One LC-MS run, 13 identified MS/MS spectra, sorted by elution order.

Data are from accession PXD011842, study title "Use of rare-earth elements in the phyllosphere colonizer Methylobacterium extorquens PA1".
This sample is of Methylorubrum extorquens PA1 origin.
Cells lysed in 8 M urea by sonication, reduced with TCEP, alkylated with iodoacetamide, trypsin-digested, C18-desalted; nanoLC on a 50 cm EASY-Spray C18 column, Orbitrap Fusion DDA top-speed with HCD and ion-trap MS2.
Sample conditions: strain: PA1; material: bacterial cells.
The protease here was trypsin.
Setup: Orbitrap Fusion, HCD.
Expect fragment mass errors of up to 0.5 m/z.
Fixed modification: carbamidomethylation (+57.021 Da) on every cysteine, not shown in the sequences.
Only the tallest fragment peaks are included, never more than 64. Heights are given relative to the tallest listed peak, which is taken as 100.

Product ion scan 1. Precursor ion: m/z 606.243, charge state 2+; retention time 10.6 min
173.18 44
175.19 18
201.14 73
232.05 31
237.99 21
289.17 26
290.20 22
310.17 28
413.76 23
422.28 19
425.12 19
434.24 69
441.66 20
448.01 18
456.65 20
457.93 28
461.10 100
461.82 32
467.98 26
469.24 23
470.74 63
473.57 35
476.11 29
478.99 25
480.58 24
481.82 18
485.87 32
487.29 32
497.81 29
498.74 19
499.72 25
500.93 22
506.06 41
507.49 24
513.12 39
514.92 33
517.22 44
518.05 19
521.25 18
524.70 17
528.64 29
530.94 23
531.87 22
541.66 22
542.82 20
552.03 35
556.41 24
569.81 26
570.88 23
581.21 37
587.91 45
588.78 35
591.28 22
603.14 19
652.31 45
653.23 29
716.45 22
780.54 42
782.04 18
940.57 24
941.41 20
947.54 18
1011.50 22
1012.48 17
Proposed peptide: AEACQAM(ox)GSDR 99%
Formula: C44H74N16O20S2
Cleavages seen: 8 of 10
From protein: Formate dehydrogenase subunit gamma (fdh2C, Q84FW3)
Matched peaks:
175.19,y1
290.20,y2
434.24,y4
581.21,y5
652.31,y6
780.54,y7
470.74,y8²⁺
1011.50,y9
201.14,b2
173.18,a2
1012.48,y9 iso1

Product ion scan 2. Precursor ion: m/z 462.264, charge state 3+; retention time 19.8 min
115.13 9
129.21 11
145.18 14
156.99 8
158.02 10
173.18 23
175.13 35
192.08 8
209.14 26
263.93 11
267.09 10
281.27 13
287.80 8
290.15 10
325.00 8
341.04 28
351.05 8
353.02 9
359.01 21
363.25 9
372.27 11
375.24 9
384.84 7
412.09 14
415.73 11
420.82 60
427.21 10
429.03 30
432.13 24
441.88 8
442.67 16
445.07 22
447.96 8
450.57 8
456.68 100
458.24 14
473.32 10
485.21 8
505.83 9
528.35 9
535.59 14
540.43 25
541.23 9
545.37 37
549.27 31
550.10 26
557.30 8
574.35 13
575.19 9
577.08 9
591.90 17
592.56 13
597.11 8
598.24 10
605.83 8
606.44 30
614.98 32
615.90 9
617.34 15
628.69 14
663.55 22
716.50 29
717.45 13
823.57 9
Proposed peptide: RGQIGRGDIGSIR 99%
Formula: C56H101N23O18
Cleavages seen: 7 of 12
Matched peaks:
175.13,y1
375.24,y3
432.13,y4
545.37,y5
614.98,y12²⁺
363.25,b7²⁺
420.82,b8²⁺
505.83,b10²⁺
549.27,b11²⁺
528.35,y5-NH3
325.00,b3-NH3
129.21,a1
605.83,b12²⁺ or y12-H2O²⁺

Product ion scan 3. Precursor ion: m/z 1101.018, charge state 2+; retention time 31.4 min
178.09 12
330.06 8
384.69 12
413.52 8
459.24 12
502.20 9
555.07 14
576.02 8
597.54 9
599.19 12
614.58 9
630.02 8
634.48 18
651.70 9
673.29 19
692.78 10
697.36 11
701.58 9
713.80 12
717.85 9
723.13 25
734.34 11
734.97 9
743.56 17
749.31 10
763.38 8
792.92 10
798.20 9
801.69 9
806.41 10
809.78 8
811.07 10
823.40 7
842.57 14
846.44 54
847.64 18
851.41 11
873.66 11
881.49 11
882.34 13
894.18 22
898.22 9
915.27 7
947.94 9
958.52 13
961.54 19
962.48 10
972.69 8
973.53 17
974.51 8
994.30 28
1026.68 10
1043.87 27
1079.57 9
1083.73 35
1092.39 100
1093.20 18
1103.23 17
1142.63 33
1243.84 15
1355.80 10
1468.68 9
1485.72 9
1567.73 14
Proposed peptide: TIAESVDQNTPAKPDTERND 99%
Formula: C89H145N27O38
Cleavages seen: 9 of 19
From protein: chorismate mutase (BK022_20690, A0A1S1P272)
Matched peaks:
634.48,y5
749.31,y6
846.44,y7
1142.63,y10
1243.84,y11
1485.72,y13
743.56,y13²⁺
894.18,y16²⁺
994.30,y18²⁺
502.20,b5
958.52,b9
1355.80,b13
1567.73,b15
1468.68,y13-NH3
1092.39,precursor-H2O²⁺
847.64,y7 iso1

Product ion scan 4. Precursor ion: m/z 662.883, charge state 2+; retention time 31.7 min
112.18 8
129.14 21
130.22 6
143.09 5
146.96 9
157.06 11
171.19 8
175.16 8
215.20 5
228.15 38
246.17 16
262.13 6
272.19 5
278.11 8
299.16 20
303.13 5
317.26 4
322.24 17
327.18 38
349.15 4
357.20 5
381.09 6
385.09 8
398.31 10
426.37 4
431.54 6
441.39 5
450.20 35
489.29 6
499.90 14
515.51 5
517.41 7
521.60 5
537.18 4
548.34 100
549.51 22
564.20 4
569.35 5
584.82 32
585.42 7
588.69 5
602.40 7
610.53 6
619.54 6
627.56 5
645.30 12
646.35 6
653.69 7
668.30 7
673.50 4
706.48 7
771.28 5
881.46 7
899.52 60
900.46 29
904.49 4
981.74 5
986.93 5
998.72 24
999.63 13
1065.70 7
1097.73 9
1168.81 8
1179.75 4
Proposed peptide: GVAVVPERAEGIK 99%
Formula: C58H101N17O18
Cleavages seen: 9 of 12
From protein: Isoleucine--tRNA ligase (ileS, A0AAX3WNY5)
Matched peaks:
146.96,y1
317.26,y3
517.41,y5
673.50,y6
899.52,y8
450.20,y8²⁺
998.72,y9
499.90,y9²⁺
1097.73,y10
1168.81,y11
584.82,y11²⁺
157.06,b2
228.15,b3
327.18,b4
426.37,b5
1065.70,b11
881.46,y8-H2O
398.31,a5
129.14,a2 or y1-H2O
299.16,a4 or y3-H2O
900.46,y8 iso1
999.63,y9 iso1

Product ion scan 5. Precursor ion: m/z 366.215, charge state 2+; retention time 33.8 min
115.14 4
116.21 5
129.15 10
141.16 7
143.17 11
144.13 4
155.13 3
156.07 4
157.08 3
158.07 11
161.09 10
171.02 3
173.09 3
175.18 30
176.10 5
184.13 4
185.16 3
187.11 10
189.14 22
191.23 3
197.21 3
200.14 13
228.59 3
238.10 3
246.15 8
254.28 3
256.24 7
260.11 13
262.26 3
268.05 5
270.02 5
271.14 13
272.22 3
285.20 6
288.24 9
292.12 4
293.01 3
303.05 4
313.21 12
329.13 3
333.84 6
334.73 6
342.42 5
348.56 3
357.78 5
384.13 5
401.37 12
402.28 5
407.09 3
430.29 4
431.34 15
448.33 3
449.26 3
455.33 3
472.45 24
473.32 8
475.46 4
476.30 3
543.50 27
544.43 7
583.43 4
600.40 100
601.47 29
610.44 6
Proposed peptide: MGAALLR 99%
Formula: C31H58N10O8S
Cleavages seen: 6 of 6
From protein: Pyrroline-5-carboxylate reductase (proC, A0AAX3WC11)
Matched peaks:
175.18,y1
288.24,y2
401.37,y3
472.45,y4
543.50,y5
600.40,y6
189.14,b2
260.11,b3
158.07,y1-NH3
271.14,y2-NH3
455.33,y4-NH3
583.43,y6-NH3
171.02,b2-H2O
313.21,b4-H2O
161.09,a2
473.32,y4 iso1
544.43,y5 iso1
601.47,y6 iso1

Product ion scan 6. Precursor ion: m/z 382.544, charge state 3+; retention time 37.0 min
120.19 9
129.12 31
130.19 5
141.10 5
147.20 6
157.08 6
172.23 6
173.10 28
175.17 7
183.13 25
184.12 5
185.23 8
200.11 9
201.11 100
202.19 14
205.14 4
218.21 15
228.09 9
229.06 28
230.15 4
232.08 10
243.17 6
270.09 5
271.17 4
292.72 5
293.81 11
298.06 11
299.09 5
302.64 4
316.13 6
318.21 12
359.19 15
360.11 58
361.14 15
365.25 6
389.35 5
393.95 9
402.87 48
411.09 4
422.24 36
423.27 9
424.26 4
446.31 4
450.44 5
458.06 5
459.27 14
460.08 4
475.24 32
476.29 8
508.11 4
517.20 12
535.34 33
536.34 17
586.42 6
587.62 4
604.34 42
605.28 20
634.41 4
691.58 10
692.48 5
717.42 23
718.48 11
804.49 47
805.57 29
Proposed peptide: IDLSLEDKGR 99%
Formula: C48H84N14O18
Cleavages seen: 9 of 9
Matched peaks:
175.17,y1
232.08,y2
360.11,y3
475.24,y4
604.34,y5
302.64,y5²⁺
717.42,y6
359.19,y6²⁺
804.49,y7
402.87,y7²⁺
459.27,y8²⁺
517.20,y9²⁺
229.06,b2
157.08,y1-H2O
293.81,y5-H2O²⁺
201.11,a2
393.95,b7²⁺ or y7-H2O²⁺
361.14,y3 iso1
476.29,y4 iso1
605.28,y5 iso1
718.48,y6 iso1
805.57,y7 iso1

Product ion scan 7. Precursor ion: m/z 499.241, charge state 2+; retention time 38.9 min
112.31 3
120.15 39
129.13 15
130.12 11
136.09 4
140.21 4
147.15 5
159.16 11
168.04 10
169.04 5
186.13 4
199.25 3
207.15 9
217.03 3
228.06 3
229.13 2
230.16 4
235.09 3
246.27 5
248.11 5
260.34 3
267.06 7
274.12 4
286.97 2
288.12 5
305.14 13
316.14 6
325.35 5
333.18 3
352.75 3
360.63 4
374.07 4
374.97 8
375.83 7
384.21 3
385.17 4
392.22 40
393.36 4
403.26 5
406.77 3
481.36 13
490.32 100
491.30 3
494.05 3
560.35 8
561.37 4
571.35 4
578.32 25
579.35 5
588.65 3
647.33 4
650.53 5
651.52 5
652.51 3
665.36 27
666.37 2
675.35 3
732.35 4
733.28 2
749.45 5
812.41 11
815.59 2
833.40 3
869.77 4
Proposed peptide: QGFSWSGTK 99%
Formula: C45H64N12O14
Cleavages seen: 6 of 8
Matched peaks:
147.15,y1
248.11,y2
392.22,y4
578.32,y5
665.36,y6
812.41,y7
186.13,b2
333.18,b3
129.13,y1-H2O
230.16,y2-H2O
288.12,y3-NH3
560.35,y5-H2O
647.33,y6-H2O
168.04,b2-H2O
316.14,b3-NH3
403.26,b4-NH3
675.35,b6-H2O
732.35,b7-H2O
833.40,b8-H2O
305.14,y3 or a3
490.32,precursor-H2O²⁺
120.15,immonium F
159.16,immonium W
393.36,y4 iso1
579.35,y5 iso1
666.37,y6 iso1

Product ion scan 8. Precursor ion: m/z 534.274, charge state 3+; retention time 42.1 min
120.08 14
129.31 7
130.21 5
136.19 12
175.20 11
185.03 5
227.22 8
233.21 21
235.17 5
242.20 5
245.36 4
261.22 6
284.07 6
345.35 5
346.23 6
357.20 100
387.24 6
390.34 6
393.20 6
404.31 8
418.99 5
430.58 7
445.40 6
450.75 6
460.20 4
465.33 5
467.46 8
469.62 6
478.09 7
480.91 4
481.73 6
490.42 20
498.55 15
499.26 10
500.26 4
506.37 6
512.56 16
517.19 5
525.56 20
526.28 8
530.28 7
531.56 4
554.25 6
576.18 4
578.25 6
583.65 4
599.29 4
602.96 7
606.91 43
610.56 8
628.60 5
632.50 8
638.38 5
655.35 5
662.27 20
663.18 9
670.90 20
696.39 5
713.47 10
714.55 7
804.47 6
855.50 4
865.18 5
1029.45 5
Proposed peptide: FLQGPETDPRDVAR 99%
Formula: C69H109N21O23
Cleavages seen: 9 of 13
Matched peaks:
175.20,y1
345.35,y3
460.20,y4
713.47,y6
357.20,y6²⁺
465.33,y8²⁺
578.25,y10²⁺
606.91,y11²⁺
670.90,y12²⁺
261.22,b2
387.24,b7²⁺
599.29,y5-NH3
696.39,y6-NH3
526.28,b5-NH3
655.35,b6-NH3
233.21,a2
662.27,y12-H2O²⁺ or y12-NH3²⁺
120.08,immonium F

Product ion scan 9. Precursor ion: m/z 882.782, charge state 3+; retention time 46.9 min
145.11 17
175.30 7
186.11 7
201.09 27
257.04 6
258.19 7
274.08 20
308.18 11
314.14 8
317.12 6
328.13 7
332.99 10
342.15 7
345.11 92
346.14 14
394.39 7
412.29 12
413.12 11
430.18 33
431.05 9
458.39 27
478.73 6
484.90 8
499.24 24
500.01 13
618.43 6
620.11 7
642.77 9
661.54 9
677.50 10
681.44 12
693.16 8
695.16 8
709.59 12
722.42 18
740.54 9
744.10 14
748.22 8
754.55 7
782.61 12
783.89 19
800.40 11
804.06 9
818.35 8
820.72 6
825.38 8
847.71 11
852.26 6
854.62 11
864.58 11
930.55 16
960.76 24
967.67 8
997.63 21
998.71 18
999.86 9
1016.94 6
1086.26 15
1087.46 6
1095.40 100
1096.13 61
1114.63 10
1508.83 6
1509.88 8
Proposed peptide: SGEAIPATPGTGVPIETAPPPAGEHHR 90%
Formula: C115H180N34O38
Cleavages seen: 8 of 26
From protein: Uncharacterized protein (KEC54_09765, A0AAX3WJP9)
Matched peaks:
175.30,y1
997.63,y9
499.24,y9²⁺
1508.83,y14
960.76,y19²⁺
1095.40,y22²⁺
145.11,b2
274.08,b3
345.11,b4
458.39,b5
825.38,b18²⁺
1086.26,y22-H2O²⁺
317.12,a4
430.18,a5

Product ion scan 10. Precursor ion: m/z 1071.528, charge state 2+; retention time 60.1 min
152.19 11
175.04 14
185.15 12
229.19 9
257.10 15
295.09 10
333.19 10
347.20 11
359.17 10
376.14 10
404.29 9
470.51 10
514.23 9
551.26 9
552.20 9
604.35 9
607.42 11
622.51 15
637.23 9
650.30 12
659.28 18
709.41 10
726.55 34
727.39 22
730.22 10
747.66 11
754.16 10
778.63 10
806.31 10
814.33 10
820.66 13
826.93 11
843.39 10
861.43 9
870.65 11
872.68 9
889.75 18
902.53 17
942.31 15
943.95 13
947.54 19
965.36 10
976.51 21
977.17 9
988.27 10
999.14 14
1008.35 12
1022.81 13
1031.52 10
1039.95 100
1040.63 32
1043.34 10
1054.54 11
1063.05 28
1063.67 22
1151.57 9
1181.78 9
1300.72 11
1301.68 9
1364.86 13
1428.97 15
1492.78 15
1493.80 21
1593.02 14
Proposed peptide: AGQFFVGATLNM(ox)YPGPKGDR 90%
Formula: C96H144N26O28S
Cleavages seen: 8 of 19
Matched peaks:
175.04,y1
347.20,y3
726.55,y7
1364.86,y12
1492.78,y14
257.10,b3
404.29,b4
551.26,b5
650.30,b6
778.63,b8
861.43,b9-H2O
229.19,a3
376.14,a4
622.51,a6
709.41,y7-NH3 or y13-H2O²⁺
889.75,y8 or b17-H2O²⁺

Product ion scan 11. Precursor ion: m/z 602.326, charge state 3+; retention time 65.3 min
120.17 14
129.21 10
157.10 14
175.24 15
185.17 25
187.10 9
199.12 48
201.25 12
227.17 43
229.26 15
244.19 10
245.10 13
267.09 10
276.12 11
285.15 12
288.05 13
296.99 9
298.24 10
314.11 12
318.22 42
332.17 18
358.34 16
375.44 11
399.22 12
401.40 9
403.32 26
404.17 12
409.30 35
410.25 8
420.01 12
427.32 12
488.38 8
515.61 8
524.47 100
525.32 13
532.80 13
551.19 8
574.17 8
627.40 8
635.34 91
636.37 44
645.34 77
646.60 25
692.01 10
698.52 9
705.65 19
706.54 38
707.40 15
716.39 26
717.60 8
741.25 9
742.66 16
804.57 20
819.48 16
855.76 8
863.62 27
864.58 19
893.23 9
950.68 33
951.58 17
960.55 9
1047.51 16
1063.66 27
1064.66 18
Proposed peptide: ILVETDAPFLAPEPHR 90%
Formula: C83H129N21O24
Cleavages seen: 7 of 15
From protein: TatD family hydrolase (KEC54_23475, A0AAX3WCN9)
Matched peaks:
175.24,y1
409.30,y3
635.34,y5
318.22,y5²⁺
706.54,y6
819.48,y7
1063.66,y9
227.17,b2
742.66,b7
199.12,a2
298.24,a3
120.17,immonium F
636.37,y5 iso1
707.40,y6 iso1
1064.66,y9 iso1

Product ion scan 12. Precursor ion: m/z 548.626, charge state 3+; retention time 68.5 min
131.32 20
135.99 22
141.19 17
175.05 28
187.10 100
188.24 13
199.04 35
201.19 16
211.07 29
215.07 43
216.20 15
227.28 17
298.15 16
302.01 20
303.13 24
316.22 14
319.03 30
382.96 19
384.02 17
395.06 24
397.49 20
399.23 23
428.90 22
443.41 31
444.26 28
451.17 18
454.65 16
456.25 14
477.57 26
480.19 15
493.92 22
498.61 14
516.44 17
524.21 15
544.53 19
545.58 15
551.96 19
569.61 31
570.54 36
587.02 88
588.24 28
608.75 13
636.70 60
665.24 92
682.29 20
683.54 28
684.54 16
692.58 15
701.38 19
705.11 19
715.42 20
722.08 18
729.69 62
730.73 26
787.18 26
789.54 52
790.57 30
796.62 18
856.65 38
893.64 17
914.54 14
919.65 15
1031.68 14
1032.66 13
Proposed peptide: DVTPEAIEPLFEKR 99%
Formula: C74H118N18O24
Cleavages seen: 7 of 13
Matched peaks:
175.05,y1
303.13,y2
789.54,y6
1031.68,y8
516.44,y8²⁺
551.96,y9²⁺
665.24,y11²⁺
715.42,y12²⁺
215.07,b2
316.22,b3
187.10,a2
395.06,b4-H2O or y6²⁺
524.21,b5-H2O or b10-H2O²⁺
790.57,y6 iso1

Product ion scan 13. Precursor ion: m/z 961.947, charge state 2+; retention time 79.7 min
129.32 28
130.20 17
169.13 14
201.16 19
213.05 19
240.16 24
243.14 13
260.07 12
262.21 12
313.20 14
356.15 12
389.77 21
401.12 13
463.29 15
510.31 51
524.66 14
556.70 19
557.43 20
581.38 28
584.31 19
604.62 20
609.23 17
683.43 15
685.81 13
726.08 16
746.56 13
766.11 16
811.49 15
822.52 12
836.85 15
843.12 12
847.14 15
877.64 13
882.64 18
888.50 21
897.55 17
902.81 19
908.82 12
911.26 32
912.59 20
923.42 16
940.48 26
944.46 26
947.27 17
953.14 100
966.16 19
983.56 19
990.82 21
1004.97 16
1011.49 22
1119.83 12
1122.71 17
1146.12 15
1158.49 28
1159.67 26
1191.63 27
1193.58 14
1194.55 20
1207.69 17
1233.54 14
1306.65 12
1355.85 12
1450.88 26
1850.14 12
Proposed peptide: ETGGKEYFEAVMASFEK 99%
Formula: C86H127N19O29S
Cleavages seen: 9 of 16
Matched peaks:
510.31,y4
581.38,y5
811.49,y7
882.64,y8
1011.49,y9
1158.49,y10
1450.88,y12
726.08,y12²⁺
847.14,y15²⁺
897.55,y16²⁺
912.59,b8
213.05,b2-H2O
584.31,b6-H2O
1193.58,b11-H2O
1194.55,b11-NH3
260.07,a3
953.14,precursor-H2O²⁺